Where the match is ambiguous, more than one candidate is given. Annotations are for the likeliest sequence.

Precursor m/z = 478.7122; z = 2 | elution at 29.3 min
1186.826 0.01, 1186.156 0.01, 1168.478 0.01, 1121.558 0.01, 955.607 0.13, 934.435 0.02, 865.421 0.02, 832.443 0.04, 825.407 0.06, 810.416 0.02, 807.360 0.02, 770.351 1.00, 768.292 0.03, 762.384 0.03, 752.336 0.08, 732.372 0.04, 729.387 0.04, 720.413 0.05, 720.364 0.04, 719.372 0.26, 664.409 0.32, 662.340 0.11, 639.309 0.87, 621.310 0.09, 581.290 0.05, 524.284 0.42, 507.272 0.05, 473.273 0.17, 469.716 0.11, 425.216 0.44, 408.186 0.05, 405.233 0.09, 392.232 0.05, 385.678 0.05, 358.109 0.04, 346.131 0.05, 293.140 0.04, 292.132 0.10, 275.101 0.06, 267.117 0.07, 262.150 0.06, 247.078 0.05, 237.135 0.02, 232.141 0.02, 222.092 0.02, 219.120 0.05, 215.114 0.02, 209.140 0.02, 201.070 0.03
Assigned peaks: y2 +SR (262.150), y3 +Y (425.216), y4 +V (524.284), y5 +D (639.309), y6 +M (770.351), y6²⁺ (385.678), y3-NH3 (408.186), y6-H2O (752.336)
Candidates, best first:
* GEMDVYSR | 99%
Modifications: none
Chemical formula: C39H61N11O15S
Precursor error: +3.0 ppm
Explained intensity: 54%
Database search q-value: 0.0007
Source protein: Amino acid transporter heavy chain SLC3A1 (GSONMT00075017001, A0A060WG87)
Measured neutral mass: 955.410 Da

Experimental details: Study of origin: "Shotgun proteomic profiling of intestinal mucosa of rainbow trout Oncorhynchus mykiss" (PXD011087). The sample under study is from Oncorhynchus mykiss. Conditions of this sample: material: posterior intestinal mucosa; treatment: Yersinia ruckeri biotype 2 (A7959-11) bath exposure; time: 3 days post exposure; extract: FASP tryptic digest. Proteins were subjected to digestion with trypsin. Instrument: TripleTOF 5600.